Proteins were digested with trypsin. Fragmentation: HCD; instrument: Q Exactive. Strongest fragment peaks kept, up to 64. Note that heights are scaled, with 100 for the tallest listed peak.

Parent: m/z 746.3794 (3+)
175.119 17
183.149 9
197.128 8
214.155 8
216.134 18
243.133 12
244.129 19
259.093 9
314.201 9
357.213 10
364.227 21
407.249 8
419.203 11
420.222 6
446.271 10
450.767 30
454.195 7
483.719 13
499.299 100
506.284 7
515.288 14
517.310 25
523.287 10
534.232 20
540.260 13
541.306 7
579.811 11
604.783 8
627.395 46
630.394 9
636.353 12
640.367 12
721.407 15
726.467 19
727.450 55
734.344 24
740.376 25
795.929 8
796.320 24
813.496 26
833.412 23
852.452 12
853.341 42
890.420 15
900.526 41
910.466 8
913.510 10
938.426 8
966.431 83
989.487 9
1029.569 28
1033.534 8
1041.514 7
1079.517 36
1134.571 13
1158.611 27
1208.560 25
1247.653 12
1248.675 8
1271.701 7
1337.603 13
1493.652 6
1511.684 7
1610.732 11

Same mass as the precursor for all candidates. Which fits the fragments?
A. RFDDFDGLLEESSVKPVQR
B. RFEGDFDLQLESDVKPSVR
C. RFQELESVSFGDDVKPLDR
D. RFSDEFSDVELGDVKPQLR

A
Matching b and y ions: 29 for A, 2 for B, 5 for C and 1 for D.

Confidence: 0.99
Assignments:
  175.119 y1
  499.299 y4
  627.395 y5
  314.201 y5++
  726.467 y6
  813.496 y7
  407.249 y7++
  900.526 y8
  450.767 y8++
  1029.569 y9
  515.288 y9++
  1158.611 y10
  579.811 y10++
  1271.701 y11
  636.353 y11++
  721.407 y13++
  852.452 y15++
  419.203 b3
  534.232 b4
  796.320 b6
  853.341 b7
  966.431 b8
  483.719 b8++
  1079.517 b9
  540.260 b9++
  1208.560 b10
  604.783 b10++
  1337.603 b11
  1610.732 b14
  506.284 y9-H2O++
  1493.652 b13-H2O
  740.376 precursor-H2O+++
  197.128 int(PV)
  243.133 int(LE)
  259.093 int(EE)